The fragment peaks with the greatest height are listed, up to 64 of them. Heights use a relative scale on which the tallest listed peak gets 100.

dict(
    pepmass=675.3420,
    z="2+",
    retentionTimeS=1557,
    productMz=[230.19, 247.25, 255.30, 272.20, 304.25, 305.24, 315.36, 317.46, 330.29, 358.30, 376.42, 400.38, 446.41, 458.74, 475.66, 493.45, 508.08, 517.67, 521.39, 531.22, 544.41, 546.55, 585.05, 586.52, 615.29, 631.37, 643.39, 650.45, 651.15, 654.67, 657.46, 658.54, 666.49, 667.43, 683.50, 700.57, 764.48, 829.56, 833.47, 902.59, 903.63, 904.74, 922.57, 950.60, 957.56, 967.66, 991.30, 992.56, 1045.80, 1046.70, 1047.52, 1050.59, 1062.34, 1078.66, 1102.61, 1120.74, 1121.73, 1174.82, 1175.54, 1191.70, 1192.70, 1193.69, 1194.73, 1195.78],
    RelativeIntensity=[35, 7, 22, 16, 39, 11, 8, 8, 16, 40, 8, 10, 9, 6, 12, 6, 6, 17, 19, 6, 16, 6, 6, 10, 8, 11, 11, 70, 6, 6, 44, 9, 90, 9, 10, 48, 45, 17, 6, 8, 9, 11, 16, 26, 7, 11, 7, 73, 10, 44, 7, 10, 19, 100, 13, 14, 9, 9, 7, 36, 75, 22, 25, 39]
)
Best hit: (+229.16)-QYENWQPR
Estimated confidence: 99%
Modified residues: a TMT 6/10/11-plex tag on the N-terminus
Theoretical neutral mass: 1348.6727 Da
Share of listed intensity explained: 49%
Backbone bonds with an ion: 7 of 7
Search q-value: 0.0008
From protein: Regulatory-associated protein of mTOR (Rptor, Q8K4Q0)
Taxon: Mus musculus
Observed mass: 1348.669 Da
Peak labels: 255.30 (y2-NH3), 272.20 (y2), 330.29 (a1), 358.30 (b1), 400.38 (y3), 493.45 (a2), 521.39 (b2), 586.52 (y4), 650.45 (b3), 666.49 (prec-H2O++), 683.50 (y5-NH3), 700.57 (y5), 764.48 (b4), 829.56 (y6), 922.57 (a5), 950.60 (b5), 992.56 (y7), 1050.59 (a6), 1078.66 (b6), 1175.54 (b7)

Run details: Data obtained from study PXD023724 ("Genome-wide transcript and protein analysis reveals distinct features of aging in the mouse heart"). The sample originates from Mus musculus. The sample: strain: Diversity Outbred; material: heart; mixed in run: 10 mice of ages 6, 12 and 18 months, both sexes. The protein sample was treated with trypsin for digestion. Recorded with CID fragmentation (instrument: Orbitrap Fusion). MS2 resolution: low (0.5 m/z tolerance).